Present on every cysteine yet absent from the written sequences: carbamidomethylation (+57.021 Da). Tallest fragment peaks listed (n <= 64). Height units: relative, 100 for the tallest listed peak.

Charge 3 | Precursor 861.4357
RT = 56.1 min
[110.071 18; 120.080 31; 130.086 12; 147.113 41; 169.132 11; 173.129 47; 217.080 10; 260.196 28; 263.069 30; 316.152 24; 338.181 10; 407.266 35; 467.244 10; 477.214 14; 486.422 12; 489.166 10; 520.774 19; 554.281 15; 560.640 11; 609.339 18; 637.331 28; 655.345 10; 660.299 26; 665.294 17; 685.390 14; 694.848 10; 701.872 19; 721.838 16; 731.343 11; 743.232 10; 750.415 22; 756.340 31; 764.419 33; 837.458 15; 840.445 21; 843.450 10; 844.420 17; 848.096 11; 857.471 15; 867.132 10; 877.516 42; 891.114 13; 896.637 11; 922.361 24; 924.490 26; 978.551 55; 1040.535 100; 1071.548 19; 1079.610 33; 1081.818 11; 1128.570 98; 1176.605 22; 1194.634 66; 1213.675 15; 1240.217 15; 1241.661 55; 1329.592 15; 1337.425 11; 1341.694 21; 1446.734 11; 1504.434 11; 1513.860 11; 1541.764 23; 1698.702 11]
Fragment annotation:
* 147.11 = y1+ +K
* 260.20 = y2+ +L
* 407.27 = y3+ +F
* 764.42 = y6+ +EEV
* 877.52 = y7+ +L
* 978.55 = y8+ +T
* 1079.61 = y9+ +T
* 1194.63 = y10+ +D
* 316.15 = b3+ +SLD
* 637.33 = b6+ +ALH
* 750.42 = b7+ +L
* 837.46 = b8+ +S
* 924.49 = b9+ +S
* 1071.55 = b10+ +F
* 1128.57 = b11+ +G
* 1241.66 = b12+ +L
* 694.85 = b13++ +M(+15.99)
* 130.09 = y1-NH3+
* 1176.61 = y10-H2O+
* 173.13 = a2+
* 609.34 = a6+
* 217.08 = internal DT
* 263.07 = internal M(+15.99)D
* 338.18 = internal HLS
* 110.07 = H immonium
* 120.08 = F immonium
Candidate: SLDALHLSSFGLM(+15.99)DTTLEEVFLK
Match confidence: high
Could also be: none
Backbone bonds with an ion: 16 of 22
Protein's organism: Homo sapiens
Neutral mass: 2581.285 Da

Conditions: Source organism: Homo sapiens. enzyme=trypsin. Fragmentation method: HCD.